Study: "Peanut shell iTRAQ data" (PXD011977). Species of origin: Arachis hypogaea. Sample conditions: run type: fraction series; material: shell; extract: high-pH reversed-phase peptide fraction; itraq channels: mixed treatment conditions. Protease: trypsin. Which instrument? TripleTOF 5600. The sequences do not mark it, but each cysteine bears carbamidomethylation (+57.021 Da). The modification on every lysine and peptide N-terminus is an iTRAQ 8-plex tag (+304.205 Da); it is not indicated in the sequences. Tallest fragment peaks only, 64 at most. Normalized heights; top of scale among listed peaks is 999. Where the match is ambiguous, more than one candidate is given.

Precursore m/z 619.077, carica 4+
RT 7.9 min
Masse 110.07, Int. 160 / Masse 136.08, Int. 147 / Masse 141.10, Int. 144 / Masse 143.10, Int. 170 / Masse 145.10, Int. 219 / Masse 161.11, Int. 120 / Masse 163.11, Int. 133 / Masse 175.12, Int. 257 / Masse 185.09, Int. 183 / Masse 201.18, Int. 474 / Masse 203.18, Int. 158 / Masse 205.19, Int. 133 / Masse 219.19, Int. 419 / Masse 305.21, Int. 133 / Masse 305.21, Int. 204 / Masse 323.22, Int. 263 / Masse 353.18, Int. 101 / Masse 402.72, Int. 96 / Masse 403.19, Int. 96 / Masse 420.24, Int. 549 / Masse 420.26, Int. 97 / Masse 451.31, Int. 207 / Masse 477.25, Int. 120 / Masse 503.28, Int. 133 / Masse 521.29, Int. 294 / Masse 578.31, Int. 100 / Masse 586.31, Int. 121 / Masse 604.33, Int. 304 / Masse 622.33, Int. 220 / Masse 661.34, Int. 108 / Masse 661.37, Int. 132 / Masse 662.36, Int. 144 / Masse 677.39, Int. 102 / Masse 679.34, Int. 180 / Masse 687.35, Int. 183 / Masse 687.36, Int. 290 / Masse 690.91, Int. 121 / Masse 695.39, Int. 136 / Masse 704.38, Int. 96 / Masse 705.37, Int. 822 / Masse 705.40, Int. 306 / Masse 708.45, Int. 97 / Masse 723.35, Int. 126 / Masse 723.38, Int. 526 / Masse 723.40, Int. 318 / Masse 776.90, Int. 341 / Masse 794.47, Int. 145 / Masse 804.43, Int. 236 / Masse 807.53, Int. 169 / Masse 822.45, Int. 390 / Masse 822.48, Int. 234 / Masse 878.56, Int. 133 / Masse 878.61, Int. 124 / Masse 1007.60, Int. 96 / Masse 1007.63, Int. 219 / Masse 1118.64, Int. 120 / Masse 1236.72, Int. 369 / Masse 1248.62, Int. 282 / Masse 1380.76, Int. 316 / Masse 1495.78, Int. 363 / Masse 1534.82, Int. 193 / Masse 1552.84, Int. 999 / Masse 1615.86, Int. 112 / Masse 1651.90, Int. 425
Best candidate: DTTTVVGDGSTQEAVTKR - 99%
Molecular formula: C89[13C]14H177N29[15N]2O38
Bonds covered: 13 of 17
From protein: RuBisCO large subunit-binding protein subunit beta (Ahy_B08g091745, A0A444Y2S5)
Position in protein: 384-401
Organism: Arachis hypogaea
Precursor neutral mass: 2472.279 Da
Peak assignments: 305.21: whole tag | 420.24: b1 | 503.28: b2-H2O | 521.29: b2 | 604.33: b3-H2O | 622.33: b3 | 705.37: b4-H2O | 708.45: y3 | 723.38: b4 | 776.90: y12++ | 804.43: b5-H2O | 807.53: y4 | 822.45: b5 | 878.56: y5 | 1007.63: y6 | 1118.64: y7-NH3 | 1236.72: y8 | 1380.76: y10 | 1495.78: y11 | 1534.82: y12-H2O | 1552.84: y12 | 1651.90: y13